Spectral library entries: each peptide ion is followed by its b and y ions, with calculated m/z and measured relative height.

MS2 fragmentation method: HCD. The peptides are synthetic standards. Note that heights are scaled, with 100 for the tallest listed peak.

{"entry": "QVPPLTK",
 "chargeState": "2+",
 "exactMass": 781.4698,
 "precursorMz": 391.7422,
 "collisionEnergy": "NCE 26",
 "Mz": [147.113, 228.134, 229.652, 248.160, 278.179, 361.245, 458.297, 555.350, 654.419],
 "intensity": [5, 7, 1, 7, 48, 2, 21, 100, 1],
 "ann": ["y1+", "b2+", "y4++", "y2+", "y5++", "y3+", "y4+", "y5+", "y6+"]}

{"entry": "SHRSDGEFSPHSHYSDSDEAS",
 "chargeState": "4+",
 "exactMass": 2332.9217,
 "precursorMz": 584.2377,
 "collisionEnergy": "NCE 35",
 "Mz": [106.050, 177.087, 225.098, 292.133, 320.644, 381.199, 385.165, 458.699, 468.231, 487.880, 502.215, 542.234, 550.741, 571.245, 583.258, 609.587, 619.271, 638.598, 640.280, 662.787, 676.940, 731.316, 769.322, 812.848, 856.364, 913.878, 916.391, 957.393, 1003.423, 1014.907, 1079.428, 1100.476, 1237.534, 1324.567],
 "intensity": [5, 51, 35, 21, 6, 8, 50, 54, 4, 9, 53, 11, 13, 18, 52, 59, 24, 20, 20, 29, 83, 66, 100, 33, 15, 34, 35, 10, 50, 60, 4, 3, 15, 10],
 "ann": ["y1+", "y2+", "b2+", "b5++", "b6++", "b3+", "b7++", "b8++", "b4+", "b13+++", "b9++", "b14+++", "b10++", "b15+++", "b5+", "b16+++", "b11++", "b17+++", "b6+", "b12++", "b18+++", "b13++", "b7+", "b14++", "b15++", "b16++", "b8+", "b17++", "b9+", "b18++", "b19++", "b10+", "b11+", "b12+"]}

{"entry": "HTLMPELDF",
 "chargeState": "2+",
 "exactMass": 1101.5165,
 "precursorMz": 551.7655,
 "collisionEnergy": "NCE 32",
 "Mz": [166.086, 239.114, 281.113, 352.198, 483.238, 709.334, 822.418, 937.445],
 "intensity": [100, 31, 51, 38, 98, 69, 17, 28],
 "ann": ["y1+", "b2+", "y2+", "b3+", "b4+", "b6+", "b7+", "b8+"]}

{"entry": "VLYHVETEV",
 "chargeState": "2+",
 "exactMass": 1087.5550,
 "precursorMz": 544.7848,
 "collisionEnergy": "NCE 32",
 "Mz": [118.086, 213.160, 247.129, 371.200, 376.223, 421.724, 513.282, 576.288, 612.350, 741.393, 842.441, 876.410, 971.483, 989.494],
 "intensity": [100, 26, 5, 4, 2, 1, 84, 1, 56, 56, 38, 13, 31, 5],
 "ann": ["y1+", "b2+", "y2+", "b6++", "b3+", "b7++", "b4+", "y5+", "b5+", "b6+", "b7+", "y7+", "b8+", "y8+"]}

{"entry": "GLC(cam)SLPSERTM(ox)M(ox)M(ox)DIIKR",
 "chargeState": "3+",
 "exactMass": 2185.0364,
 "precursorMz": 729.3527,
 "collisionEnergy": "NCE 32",
 "Mz": [171.113, 175.119, 331.143, 418.175, 529.382, 531.260, 671.836, 736.357, 779.873, 828.399, 884.941, 928.457, 1008.473],
 "intensity": [16, 26, 18, 7, 9, 7, 3, 3, 5, 100, 10, 23, 9],
 "ann": ["b2+", "y1+", "b3+", "b4+", "y4+", "b5+", "y10++", "y11++", "y12++", "y13++", "y14++", "y15++", "y16++"]}

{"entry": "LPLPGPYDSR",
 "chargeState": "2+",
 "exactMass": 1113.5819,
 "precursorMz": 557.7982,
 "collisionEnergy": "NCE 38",
 "Mz": [175.119, 211.144, 262.151, 319.151, 324.228, 347.661, 377.178, 396.188, 421.281, 452.730, 478.302, 501.256, 540.241, 637.294, 694.315, 791.368, 853.445, 904.452, 1001.505],
 "intensity": [5, 72, 71, 15, 5, 2, 3, 40, 1, 2, 1, 1, 4, 13, 28, 100, 1, 12, 5],
 "ann": ["y1+", "b2+", "y2+", "y5++", "b3+", "y6++", "y3+", "y7++", "b4+", "y8++", "b5+", "y9++", "y4+", "y5+", "y6+", "y7+", "b8+", "y8+", "y9+"]}

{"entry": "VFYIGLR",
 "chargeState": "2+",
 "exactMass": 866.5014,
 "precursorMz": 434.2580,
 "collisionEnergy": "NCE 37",
 "Mz": [175.119, 229.658, 247.144, 288.203, 345.224, 410.207, 458.309, 523.292, 621.372, 768.440],
 "intensity": [53, 1, 27, 5, 46, 1, 54, 1, 100, 27],
 "ann": ["y1+", "y4++", "b2+", "y2+", "y3+", "b3+", "y4+", "b4+", "y5+", "y6+"]}

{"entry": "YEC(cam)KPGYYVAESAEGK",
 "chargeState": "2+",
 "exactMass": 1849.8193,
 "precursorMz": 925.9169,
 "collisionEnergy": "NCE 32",
 "Mz": [147.113, 204.134, 293.113, 453.144, 491.246, 620.289, 691.326, 779.864, 953.457, 1173.542, 1270.595, 1398.690],
 "intensity": [5, 25, 25, 26, 15, 9, 21, 6, 8, 8, 100, 7],
 "ann": ["y1+", "y2+", "b2+", "b3+", "y5+", "y6+", "y7+", "y14++", "y9+", "y11+", "y12+", "y13+"]}

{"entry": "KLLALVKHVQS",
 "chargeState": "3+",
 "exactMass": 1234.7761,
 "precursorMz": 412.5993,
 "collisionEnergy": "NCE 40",
 "Mz": [106.050, 234.108, 242.186, 333.177, 349.203, 355.270, 405.745, 426.307, 441.264, 452.311, 470.236, 501.845, 539.392, 598.331, 638.460, 697.399, 766.555, 810.483, 881.520],
 "intensity": [100, 25, 29, 5, 10, 36, 6, 77, 4, 7, 52, 5, 35, 34, 15, 17, 7, 7, 8],
 "ann": ["y1+", "y2+", "b2+", "y3+", "y6++", "b3+", "y7++", "b4+", "y8++", "b8++", "y4+", "b9++", "b5+", "y5+", "b6+", "y6+", "b7+", "y7+", "y8+"]}

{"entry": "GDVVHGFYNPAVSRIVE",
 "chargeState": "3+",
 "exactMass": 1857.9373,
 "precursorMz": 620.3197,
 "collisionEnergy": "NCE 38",
 "Mz": [148.060, 173.056, 247.129, 272.124, 283.140, 356.674, 371.193, 435.756, 438.206, 495.227, 508.251, 516.314, 543.754, 565.273, 603.346, 702.414, 712.341, 750.373, 773.452, 870.504, 875.405, 984.547, 989.448, 1157.537],
 "intensity": [16, 3, 6, 11, 1, 1, 3, 12, 1, 2, 18, 5, 3, 20, 48, 100, 26, 3, 44, 45, 15, 1, 33, 1],
 "ann": ["y1+", "b2+", "y2+", "b3+", "b6++", "b7++", "b4+", "y8++", "b8++", "b9++", "b5+", "y4+", "b10++", "b6+", "y5+", "y6+", "b7+", "b14++", "y7+", "y8+", "b8+", "y9+", "b9+", "b11+"]}

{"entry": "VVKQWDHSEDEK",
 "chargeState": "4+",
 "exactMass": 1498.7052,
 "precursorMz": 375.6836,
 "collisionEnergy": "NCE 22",
 "Mz": [147.113, 199.144, 276.155, 372.662, 408.860, 430.175, 434.530, 467.553, 523.215, 587.244, 607.257, 651.291],
 "intensity": [4, 3, 24, 3, 3, 3, 34, 100, 6, 14, 3, 7],
 "ann": ["y1+", "b2+", "y2+", "y6++", "b10+++", "y7++", "y10+++", "y11+++", "y8++", "y9++", "y5+", "y10++"]}